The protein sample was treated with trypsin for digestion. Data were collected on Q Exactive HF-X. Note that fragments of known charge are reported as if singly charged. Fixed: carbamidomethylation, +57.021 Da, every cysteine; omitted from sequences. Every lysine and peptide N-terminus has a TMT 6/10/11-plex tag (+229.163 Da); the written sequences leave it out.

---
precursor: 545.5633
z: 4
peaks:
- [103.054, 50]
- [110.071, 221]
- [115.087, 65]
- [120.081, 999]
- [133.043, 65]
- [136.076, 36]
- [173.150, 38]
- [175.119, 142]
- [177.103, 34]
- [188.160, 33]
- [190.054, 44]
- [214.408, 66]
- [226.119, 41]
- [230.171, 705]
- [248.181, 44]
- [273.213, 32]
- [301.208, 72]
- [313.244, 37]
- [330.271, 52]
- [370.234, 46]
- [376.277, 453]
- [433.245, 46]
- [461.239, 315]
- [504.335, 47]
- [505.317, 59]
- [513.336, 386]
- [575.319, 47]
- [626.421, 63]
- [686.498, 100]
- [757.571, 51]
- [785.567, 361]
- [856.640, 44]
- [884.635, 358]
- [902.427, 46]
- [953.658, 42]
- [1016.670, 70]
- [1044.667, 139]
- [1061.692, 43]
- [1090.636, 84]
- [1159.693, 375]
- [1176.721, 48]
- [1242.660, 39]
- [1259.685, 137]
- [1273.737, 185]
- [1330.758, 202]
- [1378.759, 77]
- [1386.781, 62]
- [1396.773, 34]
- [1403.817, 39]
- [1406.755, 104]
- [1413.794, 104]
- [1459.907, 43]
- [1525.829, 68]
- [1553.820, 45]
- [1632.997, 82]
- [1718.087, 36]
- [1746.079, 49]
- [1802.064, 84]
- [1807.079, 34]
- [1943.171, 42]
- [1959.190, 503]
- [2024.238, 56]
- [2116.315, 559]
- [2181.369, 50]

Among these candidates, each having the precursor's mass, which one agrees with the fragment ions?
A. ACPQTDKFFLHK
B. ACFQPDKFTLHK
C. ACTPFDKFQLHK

ACPQTDKFFLHK (A).

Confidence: 99%
Peak labels:
376.277  y1
513.336  y2
626.421  y3
301.208  b1
461.239  b2
902.427  b6
1259.685  b7
1406.755  b8
1553.820  b9
1242.660  b7-NH3
273.213  a1
433.245  a2
1378.759  a8
1525.829  a9
110.071  immonium H
120.081  immonium F
133.043  immonium C(cam)
230.171  cleaved tag